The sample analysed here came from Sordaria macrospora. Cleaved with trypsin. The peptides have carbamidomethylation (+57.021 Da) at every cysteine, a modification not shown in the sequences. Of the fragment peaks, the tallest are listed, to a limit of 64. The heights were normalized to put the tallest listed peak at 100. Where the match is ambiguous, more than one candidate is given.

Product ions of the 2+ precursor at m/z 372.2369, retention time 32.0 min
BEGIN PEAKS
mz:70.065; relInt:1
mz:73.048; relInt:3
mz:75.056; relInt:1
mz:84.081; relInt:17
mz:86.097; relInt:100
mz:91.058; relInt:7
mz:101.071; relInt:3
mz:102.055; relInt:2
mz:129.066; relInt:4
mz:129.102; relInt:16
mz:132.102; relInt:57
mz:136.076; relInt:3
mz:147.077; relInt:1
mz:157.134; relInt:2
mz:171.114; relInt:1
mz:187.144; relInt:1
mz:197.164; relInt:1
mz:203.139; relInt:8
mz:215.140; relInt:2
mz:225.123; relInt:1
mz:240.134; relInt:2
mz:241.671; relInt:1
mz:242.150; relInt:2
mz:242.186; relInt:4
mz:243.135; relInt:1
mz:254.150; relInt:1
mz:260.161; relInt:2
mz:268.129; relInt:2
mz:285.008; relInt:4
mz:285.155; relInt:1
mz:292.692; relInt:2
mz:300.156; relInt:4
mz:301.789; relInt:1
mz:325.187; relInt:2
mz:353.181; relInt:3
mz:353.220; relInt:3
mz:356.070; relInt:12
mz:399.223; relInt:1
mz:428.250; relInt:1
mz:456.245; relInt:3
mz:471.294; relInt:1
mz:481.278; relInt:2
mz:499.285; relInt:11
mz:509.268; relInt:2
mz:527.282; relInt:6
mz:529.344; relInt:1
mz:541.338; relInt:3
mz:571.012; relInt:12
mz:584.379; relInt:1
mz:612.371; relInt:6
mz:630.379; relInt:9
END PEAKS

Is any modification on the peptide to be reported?
No, none to report.

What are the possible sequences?
LKELGAL (0.95)

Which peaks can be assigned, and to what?
84.081 -> imm(K-NH3) | 86.097 -> imm(L/I) | 101.071 -> GA-CO internal | 102.055 -> imm(E) | 129.066 -> GA internal | 132.102 -> y_1 | 171.114 -> LG internal | 203.139 -> y_2 | 215.140 -> EL-CO internal | 225.123 -> EL-H2O internal | 242.150 -> y_3-H2O | 242.186 -> b_2 | 243.135 -> EL internal | 260.161 -> y_3 | 300.156 -> ELG internal | 353.220 -> b_3-H2O | 428.250 -> KELG internal | 541.338 -> b_5 | 584.379 -> a_6 | 612.371 -> b_6 | 630.379 -> y_6

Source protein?
Probable electron transfer flavoprotein subunit beta (SMACR_04787, A0A8S9A5B2), residues 315 to 321.

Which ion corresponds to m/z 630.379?
The m/z 630.379 peak is y_6, meaning the last 6 residues (KELGAL), charge 1+.

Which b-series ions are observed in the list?
b2, b5 and b6.